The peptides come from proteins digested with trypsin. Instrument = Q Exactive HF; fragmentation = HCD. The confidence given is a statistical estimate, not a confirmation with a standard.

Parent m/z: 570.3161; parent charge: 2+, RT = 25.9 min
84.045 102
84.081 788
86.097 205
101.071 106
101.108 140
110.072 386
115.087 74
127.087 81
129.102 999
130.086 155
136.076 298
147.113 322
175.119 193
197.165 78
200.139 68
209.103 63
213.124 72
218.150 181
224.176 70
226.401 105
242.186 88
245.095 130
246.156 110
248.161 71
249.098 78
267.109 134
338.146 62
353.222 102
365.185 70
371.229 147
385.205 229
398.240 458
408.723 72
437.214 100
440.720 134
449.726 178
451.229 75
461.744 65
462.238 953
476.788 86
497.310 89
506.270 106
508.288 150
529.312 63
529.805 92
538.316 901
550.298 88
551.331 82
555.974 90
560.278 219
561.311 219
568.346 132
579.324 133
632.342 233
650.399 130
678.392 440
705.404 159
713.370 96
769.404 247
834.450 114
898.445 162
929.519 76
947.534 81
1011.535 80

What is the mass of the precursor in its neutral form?
The calculation (m/z − 1.00728) × 2 returns 1138.618 Da.

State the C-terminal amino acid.
The residue is lysine (K).

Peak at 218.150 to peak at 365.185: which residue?
With a residue mass of 147.035, methionine (M) with oxidation matches the gap of 147.035.

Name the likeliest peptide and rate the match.
1) KLEHAVPM(ox)AK (98%)

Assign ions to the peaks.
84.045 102 imm(E-H2O)
84.081 788 imm(K-NH3)
86.097 205 imm(L/I)
101.071 106 none
101.108 140 a1
110.072 386 imm(H)
115.087 74 none
127.087 81 none
129.102 999 y1-H2O
130.086 155 y1-NH3
136.076 298 none
147.113 322 y1
175.119 193 none
197.165 78 none
200.139 68 y2-H2O
209.103 63 int HA
213.124 72 none
218.150 181 y2
224.176 70 b2-H2O
226.401 105 none
242.186 88 b2
245.095 130 int PM(ox)
246.156 110 none
248.161 71 none
249.098 78 int EH-H2O
267.109 134 int EH
338.146 62 int EHA
353.222 102 b3-H2O
365.185 70 y3
371.229 147 b3
385.205 229 y7++
398.240 458 y4-CH4SO
408.723 72 none
437.214 100 int EHAV
440.720 134 y8-H2O++
449.726 178 y8++
451.229 75 int LEHA
461.744 65 b8++
462.238 953 y4
476.788 86 none
497.310 89 y5-CH4SO
506.270 106 y9++
508.288 150 b4
529.312 63 none
529.805 92 none
538.316 901 prec-CH4SO++
550.298 88 none
551.331 82 a5
555.974 90 none
560.278 219 none
561.311 219 y5
568.346 132 y6-CH4SO
579.324 133 b5
632.342 233 y6
650.399 130 a6
678.392 440 b6
705.404 159 y7-CH4SO
713.370 96 none
769.404 247 y7
834.450 114 y8-CH4SO
898.445 162 y8
929.519 76 b9-CH4SO
947.534 81 y9-CH4SO
1011.535 80 y9

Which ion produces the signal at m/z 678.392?
m/z 678.392 = b6; the first 6 residues (KLEHAV), charge 1+.

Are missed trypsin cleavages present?
The count is 1, after K1.

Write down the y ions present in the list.
y1, y2, y3, y4, y5, y6, y7, y8 and y9.